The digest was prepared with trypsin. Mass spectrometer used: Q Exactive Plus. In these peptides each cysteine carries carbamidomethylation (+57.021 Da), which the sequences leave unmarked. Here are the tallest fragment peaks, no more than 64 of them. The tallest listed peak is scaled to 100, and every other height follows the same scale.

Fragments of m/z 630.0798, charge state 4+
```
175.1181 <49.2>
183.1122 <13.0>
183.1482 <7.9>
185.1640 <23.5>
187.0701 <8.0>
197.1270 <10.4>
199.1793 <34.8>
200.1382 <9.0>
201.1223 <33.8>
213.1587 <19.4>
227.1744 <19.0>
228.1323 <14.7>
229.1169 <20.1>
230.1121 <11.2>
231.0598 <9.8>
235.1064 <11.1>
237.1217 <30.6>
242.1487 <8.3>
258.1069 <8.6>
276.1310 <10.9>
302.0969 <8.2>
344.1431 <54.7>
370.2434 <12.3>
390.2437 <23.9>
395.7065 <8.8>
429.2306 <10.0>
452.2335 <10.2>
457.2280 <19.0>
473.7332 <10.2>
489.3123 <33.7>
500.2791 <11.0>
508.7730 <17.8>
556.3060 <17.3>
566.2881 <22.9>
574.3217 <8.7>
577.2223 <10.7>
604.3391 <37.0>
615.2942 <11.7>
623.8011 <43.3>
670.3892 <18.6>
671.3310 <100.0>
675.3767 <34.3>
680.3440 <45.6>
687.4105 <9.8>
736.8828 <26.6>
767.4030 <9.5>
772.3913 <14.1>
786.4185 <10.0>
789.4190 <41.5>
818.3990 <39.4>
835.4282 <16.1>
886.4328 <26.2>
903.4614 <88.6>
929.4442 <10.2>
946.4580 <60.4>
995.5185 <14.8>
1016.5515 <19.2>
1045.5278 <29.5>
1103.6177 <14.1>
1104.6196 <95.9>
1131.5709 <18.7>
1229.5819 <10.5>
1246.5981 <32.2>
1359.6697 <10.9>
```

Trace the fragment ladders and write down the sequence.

Precursor at m/z 630.0798 and 4+, hence neutral mass 2516.290 Da.

y ladder (C-terminus first), start = water + proton (19.018):
y1 175.1181: +156.1003 = R
y3 390.2437: +215.1256 = a gap, perhaps K + S
y4 489.3123: +99.0686 = V
y5 604.3391: +115.0268 = D
y6 675.3767: +71.0376 = A
y7 789.4190: +114.0423 = N
y8 903.4614: +114.0424 = N
y9 1016.5515: +113.0901 = L/I
y10 1131.5709: +115.0194 = D
y11 1246.5981: +115.0272 = D
y12 1359.6697: +113.0716 = L/I
From the final y ion to the whole peptide (MH+): 1157.63 = an open gap

For the b series, read from the N-terminus and start from a proton (1.007):
b 370.2434: +369.2361 = an open gap
b 556.3060: +186.0626 = a gap, perhaps W, or A + D, or E + G
b 671.3310: +115.0250 = D
b 818.3990: +147.0680 = F
b 946.4580: +128.0590 = Q
b 1045.5278: +99.0698 = V

b 1045.5278 plus y 1359.6697 differs from the neutral mass plus two protons by 113.11 = L/I

Combined: [369.2361 Da][186.0626 Da]DFQVLLDDLNNADV[215.1256 Da]R. These steps give only the mass of each gap. I and L are not distinguished.

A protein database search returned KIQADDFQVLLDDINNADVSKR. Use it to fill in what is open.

369.2361 Da is KIQ, whose residues add up to 369.238.
186.0626 Da is AD, whose residues add up to 186.064.
215.1256 Da is SK, whose residues add up to 215.127.
Peptide mass: 2516.287 Da (calculated).

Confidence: firm, 99%
Identified fragments: 175.1181 y_1; 390.2437 y_3; 489.3123 y_4; 604.3391 y_5; 675.3767 y_6; 789.4190 y_7; 903.4614 y_8; 452.2335 y_8²⁺; 1016.5515 y_9; 508.7730 y_9²⁺; 1131.5709 y_10; 566.2881 y_10²⁺; 1246.5981 y_11; 623.8011 y_11²⁺; 1359.6697 y_12; 680.3440 y_12²⁺; 736.8828 y_13²⁺; 786.4185 y_14²⁺; 370.2434 b_3; 556.3060 b_5; 671.3310 b_6; 818.3990 b_7; 946.4580 b_8; 473.7332 b_8²⁺; 1045.5278 b_9; 772.3913 y_7-NH3; 886.4328 y_8-NH3; 615.2942 y_11-NH3²⁺; 185.1640 VL-CO internal; 187.0701 AD internal; 199.1793 LL-CO internal; 200.1382 QV-CO internal; 201.1223 LD-CO internal; 213.1587 VL internal; 227.1744 LL internal; 228.1323 QV internal; 229.1169 LD internal; 231.0598 DD internal; 242.1487 IQ internal; 276.1310 FQ internal; 302.0969 ADD internal; 344.1431 LDD internal; 457.2280 LLDD internal